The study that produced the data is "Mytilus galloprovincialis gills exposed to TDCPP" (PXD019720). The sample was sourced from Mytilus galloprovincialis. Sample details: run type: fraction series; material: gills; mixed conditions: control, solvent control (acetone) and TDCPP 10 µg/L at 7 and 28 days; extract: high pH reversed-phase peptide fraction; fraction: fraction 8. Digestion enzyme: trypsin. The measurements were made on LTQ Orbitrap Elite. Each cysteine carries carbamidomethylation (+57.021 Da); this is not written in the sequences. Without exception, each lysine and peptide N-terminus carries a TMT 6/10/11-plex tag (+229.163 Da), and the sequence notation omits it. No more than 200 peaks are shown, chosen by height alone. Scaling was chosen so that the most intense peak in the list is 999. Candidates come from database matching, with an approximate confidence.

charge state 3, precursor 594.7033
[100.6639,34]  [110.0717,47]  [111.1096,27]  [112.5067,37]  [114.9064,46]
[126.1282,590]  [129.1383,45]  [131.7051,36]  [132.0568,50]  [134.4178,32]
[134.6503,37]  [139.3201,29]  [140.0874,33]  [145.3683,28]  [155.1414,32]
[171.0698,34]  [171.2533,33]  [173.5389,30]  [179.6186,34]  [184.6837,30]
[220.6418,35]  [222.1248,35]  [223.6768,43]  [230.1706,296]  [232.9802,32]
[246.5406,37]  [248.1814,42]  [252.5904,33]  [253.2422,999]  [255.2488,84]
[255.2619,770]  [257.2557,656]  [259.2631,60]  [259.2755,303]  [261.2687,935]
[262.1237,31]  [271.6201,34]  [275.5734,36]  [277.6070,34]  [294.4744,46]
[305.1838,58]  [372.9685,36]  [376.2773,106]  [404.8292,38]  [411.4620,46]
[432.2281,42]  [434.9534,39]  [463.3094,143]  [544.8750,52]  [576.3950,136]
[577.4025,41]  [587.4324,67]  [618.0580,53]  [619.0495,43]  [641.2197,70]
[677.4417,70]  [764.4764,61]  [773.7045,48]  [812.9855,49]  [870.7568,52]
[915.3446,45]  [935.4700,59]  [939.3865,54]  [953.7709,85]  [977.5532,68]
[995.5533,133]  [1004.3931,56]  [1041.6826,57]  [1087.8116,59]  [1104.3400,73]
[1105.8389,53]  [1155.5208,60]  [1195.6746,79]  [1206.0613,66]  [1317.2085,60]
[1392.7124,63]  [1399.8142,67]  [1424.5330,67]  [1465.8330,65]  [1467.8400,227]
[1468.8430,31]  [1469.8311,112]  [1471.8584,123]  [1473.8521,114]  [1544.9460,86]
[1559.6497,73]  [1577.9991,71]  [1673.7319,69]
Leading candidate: KSLSGSSTLSK
Match confidence: fairly high
Next best: none close
Chemical formula: C69[13C]12H143N16[15N]3O24 | Precursor mass error: +0.8 ppm | Explained intensity: 20% | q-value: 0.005 | Stretches of unproven order: S2-L3, S4-S6
Assigned peaks: tag reporter at 126.1282 | tag reporter at 129.1383 | tag ion at 230.1706 | y1 at 376.2773 | y2 at 463.3094 | y3 at 576.3950 | y3 isotope at 577.4025 | b1 at 587.4324 | y4 at 677.4417 | y5 at 764.4764 | y8-18 at 977.5532 | y8 at 995.5533 | y10 at 1195.6746